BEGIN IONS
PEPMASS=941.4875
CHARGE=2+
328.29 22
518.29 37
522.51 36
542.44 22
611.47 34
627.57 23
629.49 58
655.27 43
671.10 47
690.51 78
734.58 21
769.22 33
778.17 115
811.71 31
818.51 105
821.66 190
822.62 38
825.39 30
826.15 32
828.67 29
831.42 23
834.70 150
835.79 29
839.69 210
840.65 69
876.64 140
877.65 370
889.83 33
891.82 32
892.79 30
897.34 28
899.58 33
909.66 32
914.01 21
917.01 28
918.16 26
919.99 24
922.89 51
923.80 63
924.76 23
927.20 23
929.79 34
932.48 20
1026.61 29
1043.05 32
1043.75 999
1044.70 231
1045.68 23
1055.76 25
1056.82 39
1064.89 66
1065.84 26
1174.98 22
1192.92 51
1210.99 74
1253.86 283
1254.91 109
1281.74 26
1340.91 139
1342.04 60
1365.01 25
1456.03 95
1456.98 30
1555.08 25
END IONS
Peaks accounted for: [(690.51, "y(6)"), (818.51, "y(7)"), (1043.75, "y(10)"), (522.51, "y(10)++"), (1253.86, "y(12)"), (627.57, "y(12)++"), (1340.91, "y(13)"), (671.10, "y(13)++"), (1456.03, "y(14)"), (1555.08, "y(15)"), (778.17, "y(15)++"), (834.70, "y(16)++"), (542.44, "b(5)"), (629.49, "b(6)"), (839.69, "b(8)"), (1064.89, "b(11)"), (1192.92, "b(12)"), (1365.01, "b(14)"), (1026.61, "y(10)-NH3"), (611.47, "b(6)-H2O"), (821.66, "b(8)-H2O"), (1174.98, "b(12)-H2O"), (811.71, "a(8)"), (822.62, "b(8)-H2O isotope"), (840.65, "b(8) isotope"), (1044.70, "y(10) isotope"), (1065.84, "b(11) isotope"), (1254.91, "y(12) isotope"), (1342.04, "y(13) isotope"), (1456.98, "y(14) isotope")]
Hits:
  TIIVDSPLPGAQGDSQQR, 0.99
Formula: C79H132N24O29
Explained intensity: 69%
Backbone bonds with an ion: 9 of 17
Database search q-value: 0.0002
Source protein: Phospholipase D (SELMODRAFT_186850, D8TAE8)
Protein positions: 328-345
Observed mass: 1880.960 Da
Stretches of unproven order: T1-I2, P7-L8, P9-A11, G13-D14, S15-R18

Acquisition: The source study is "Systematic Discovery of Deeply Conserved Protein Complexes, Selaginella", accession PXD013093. In terms of species, the sample is from Selaginella moellendorffii. Experimental condition: run type: fraction series; material: green tissue; extract: native protein extract, size exclusion chromatography; fraction: SEC fraction 06. Digestion enzyme: trypsin. MS used: Orbitrap Fusion Lumos. Low-resolution MS/MS; allow 0.5 m/z on fragment masses.